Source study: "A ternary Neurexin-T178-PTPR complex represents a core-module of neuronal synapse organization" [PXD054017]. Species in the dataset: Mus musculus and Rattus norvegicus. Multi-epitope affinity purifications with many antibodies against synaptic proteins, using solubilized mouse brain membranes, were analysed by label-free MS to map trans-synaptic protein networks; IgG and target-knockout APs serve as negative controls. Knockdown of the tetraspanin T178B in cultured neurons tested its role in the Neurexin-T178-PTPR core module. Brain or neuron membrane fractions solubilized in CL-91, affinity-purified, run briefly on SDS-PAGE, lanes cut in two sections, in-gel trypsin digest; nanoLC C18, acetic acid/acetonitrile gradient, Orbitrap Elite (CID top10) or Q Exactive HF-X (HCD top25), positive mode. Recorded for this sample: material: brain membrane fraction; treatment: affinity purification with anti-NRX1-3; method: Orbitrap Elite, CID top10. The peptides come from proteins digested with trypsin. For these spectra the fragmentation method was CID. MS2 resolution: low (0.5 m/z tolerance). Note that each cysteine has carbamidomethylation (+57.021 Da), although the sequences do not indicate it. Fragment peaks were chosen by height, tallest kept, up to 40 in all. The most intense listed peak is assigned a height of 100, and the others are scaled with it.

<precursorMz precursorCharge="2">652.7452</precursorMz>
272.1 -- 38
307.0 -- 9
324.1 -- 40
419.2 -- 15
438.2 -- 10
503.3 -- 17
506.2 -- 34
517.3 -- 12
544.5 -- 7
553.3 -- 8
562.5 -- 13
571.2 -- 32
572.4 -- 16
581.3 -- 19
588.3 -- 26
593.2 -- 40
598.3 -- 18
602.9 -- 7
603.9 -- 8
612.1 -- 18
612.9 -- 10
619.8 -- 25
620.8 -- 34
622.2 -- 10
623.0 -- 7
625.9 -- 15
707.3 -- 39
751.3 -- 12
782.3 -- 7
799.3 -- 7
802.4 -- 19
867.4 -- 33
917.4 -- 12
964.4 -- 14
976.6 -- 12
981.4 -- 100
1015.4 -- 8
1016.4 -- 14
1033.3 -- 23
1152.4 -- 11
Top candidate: YCNCNSSM(ox)PR
Assignment confidence: 99%
Chemical formula: C49H77N17O19S3
Calculated mass: 1303.4744 Da
Precursor error: +1.1 ppm
Bonds covered: 8 of 9
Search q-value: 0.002
Residues the ladder does not order: P9-R10
Ions assigned:
- 981.4: y_8
- 324.1: b_2
- 593.2: y_5
- 707.3: y_6
- 272.1: y_2
- 506.2: y_4
- 867.4: y_7
- 571.2: y_9(2+)
- 1033.3: b_8
- 598.3: b_4
- 419.2: y_3
- 964.4: y_8-17
- 438.2: b_3
- 1015.4: b_8-18
- 782.3: b_6-17
- 799.3: b_6